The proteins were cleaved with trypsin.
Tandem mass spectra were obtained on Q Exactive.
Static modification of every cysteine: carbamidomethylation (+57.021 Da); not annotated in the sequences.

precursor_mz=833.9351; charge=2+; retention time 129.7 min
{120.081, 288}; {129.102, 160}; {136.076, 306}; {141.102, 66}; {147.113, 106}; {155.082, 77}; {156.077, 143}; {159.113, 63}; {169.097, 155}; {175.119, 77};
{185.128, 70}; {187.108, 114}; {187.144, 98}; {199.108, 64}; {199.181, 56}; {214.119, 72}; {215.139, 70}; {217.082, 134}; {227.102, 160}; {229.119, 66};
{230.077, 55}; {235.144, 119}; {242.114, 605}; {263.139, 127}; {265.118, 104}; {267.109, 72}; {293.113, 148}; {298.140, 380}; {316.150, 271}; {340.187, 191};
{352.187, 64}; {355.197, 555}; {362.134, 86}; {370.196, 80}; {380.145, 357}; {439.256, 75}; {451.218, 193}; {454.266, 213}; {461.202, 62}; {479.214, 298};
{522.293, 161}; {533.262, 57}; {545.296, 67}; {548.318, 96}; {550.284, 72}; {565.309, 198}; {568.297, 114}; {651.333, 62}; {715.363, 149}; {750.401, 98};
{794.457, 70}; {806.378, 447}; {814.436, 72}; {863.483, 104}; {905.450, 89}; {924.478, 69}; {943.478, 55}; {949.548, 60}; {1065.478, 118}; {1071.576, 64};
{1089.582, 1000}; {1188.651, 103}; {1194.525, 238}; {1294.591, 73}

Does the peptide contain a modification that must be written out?
No.

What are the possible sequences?
1. VSEYVPEIVEFVEK (99%)

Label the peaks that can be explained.
147.11 = y_1 | 522.29 = y_4 | 651.33 = y_5 | 750.40 = y_6 | 863.48 = y_7 | 1089.58 = y_9 | 545.30 = y_9++ | 1188.65 = y_10 | 187.11 = b_2 | 316.15 = b_3 | 479.21 = b_4 | 129.10 = y_1-H2O | 1071.58 = y_9-H2O | 169.10 = b_2-H2O | 298.14 = b_3-H2O | 461.20 = b_4-H2O | 159.11 = a_2 | 451.22 = a_4 | 340.19 = internal PEI | 362.13 = internal SEY-H2O | 380.15 = internal SEY | 439.26 = internal VPEI | 568.30 = internal PEIVE | 715.36 = internal PEIVEF | 120.08 = immonium F | 136.08 = immonium Y